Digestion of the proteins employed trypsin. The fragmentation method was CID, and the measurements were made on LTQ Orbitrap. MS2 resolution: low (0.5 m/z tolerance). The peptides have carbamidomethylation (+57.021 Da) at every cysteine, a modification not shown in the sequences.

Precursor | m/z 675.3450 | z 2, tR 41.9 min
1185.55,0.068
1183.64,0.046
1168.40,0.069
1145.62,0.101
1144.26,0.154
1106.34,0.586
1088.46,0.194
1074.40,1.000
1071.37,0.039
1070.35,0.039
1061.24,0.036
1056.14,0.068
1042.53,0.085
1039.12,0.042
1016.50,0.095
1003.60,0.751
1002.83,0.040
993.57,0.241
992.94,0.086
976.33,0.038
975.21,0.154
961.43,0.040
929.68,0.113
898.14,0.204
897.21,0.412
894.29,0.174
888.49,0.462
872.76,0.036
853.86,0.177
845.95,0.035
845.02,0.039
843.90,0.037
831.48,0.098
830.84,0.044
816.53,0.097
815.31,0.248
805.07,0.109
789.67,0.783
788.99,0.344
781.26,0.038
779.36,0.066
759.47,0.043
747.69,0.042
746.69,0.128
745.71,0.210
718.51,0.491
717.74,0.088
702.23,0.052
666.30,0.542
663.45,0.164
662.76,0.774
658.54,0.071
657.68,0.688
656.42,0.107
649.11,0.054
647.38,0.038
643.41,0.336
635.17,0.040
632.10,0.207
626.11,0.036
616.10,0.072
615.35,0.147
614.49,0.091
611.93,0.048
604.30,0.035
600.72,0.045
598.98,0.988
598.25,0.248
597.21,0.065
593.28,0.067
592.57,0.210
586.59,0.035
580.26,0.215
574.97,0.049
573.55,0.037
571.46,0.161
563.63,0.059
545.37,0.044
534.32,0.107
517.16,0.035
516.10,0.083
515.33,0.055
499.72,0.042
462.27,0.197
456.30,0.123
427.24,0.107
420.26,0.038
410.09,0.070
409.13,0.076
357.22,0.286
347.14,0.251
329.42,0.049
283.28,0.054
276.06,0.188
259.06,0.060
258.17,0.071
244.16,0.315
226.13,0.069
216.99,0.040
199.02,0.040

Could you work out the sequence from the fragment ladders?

The precursor's neutral mass is 1348.675 Da, given m/z 675.3450 and charge 2+.

Here is the y series, read from the C-terminus and starting from water plus a proton (19.018):
y2 244.16: +225.14 = a gap that could be K/Q + P
y3 357.22: +113.06 = L/I
y4 456.30: +99.08 = V
y5 571.46: +115.16 = D
y6 718.51: +147.05 = F
y7 831.48: +112.97 = L/I
y8 888.49: +57.01 = G
y9 1003.60: +115.11 = D
y10 1074.40: +70.80 = A
From the end of the y ladder to the whole peptide (MH+): 275.28 = a gap that could be C(+57.02) + D, or F + K/Q, or K/Q + M(+15.99)

b series from the N-terminal end, starting value H+ (1.007):
b2 276.06: +275.05 = a gap that could be C(+57.02) + D, or F + K/Q, or K/Q + M(+15.99)
b3 347.14: +71.08 = A
b4 462.27: +115.13 = D
b6 632.10: +169.83 = a gap that could be A + V, or G + L/I
b7 779.36: +147.26 = F
b8 894.29: +114.93 = D
b9 993.57: +99.28 = V
b10 1106.34: +112.77 = L/I
From: last b ion; to: whole peptide (MH+ - H2O); difference: 225.33 = a gap that could be K/Q + P

Reading, N- to C-terminus: <275.05>ADGLFDVL<225.14> (unresolved stretches are given as masses). I and L are not distinguished.

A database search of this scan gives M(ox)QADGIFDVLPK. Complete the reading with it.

- M(ox)Q: calculated 275.094, observed 275.05
- PK: calculated 225.148, observed 225.14
Calculated mass 1348.670 Da; observed 1348.675 Da.

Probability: 0.99
Peak assignments: y2-H2O (226.13), y2 (244.16), b2-H2O (258.17), b2 (276.06), b3 (347.14), y3 (357.22), y4 (456.30), b4 (462.27), y5 (571.46), a6 (604.30), b6-NH3 (615.35), b6 (632.10), parent-H2O++ (666.30), y6 (718.51), b7 (779.36), y7 (831.48), y8 (888.49), b8 (894.29), b9 (993.57), y9 (1003.60), y10 (1074.40), b10-H2O (1088.46), b10 (1106.34)